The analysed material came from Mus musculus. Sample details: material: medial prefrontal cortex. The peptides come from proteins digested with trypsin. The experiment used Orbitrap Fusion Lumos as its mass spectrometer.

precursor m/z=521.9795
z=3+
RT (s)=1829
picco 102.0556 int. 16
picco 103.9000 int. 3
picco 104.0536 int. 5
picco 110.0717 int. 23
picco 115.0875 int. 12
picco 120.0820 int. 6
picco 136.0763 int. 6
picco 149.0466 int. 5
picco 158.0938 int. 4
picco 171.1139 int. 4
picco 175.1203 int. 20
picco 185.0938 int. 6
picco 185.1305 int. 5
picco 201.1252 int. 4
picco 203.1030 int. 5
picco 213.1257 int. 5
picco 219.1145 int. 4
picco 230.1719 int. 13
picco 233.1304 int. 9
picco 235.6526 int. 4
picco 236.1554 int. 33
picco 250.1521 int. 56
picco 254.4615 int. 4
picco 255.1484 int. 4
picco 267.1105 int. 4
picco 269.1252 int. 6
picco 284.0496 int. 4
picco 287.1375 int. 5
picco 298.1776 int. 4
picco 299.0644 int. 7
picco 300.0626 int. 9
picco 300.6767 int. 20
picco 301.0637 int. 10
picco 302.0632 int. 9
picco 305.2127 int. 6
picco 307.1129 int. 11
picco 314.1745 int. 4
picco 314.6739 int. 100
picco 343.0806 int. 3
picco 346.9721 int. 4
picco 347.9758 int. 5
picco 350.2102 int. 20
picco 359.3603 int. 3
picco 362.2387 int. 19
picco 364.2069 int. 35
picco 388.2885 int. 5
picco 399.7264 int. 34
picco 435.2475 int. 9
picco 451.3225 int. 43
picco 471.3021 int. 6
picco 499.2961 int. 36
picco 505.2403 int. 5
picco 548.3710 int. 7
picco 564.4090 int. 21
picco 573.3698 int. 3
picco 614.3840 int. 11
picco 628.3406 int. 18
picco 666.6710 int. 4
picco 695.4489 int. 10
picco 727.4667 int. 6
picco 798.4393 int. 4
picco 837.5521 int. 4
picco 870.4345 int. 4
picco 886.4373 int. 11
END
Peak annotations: b3^2 (314.67); b2^2 (250.15); y1 (451.32); b2 (499.30); b4^2 (364.21); b5^2 (399.73); immonium H (110.07); y2 (564.41); b1 (362.24); b3 (628.34); immonium E (102.06); y3 (695.45); b6^2 (435.25); a2 (471.30); immonium M (104.05); b5 (798.44); internal HE (267.11); internal VA (171.11)
Leading candidate: (tmtpro)-GHEVAAMLK(tmtpro)
Confidence: 99%
Modifications: a TMTpro tag on the N-terminus and a TMTpro tag on K9
Molecular formula: C57[13C]14H120N14[15N]4O18S
Precursor mass error: +4.3 ppm
Backbone bonds with an ion: 8 of 8
Observed mass: 1562.917 Da
Order not shown by the fragments: none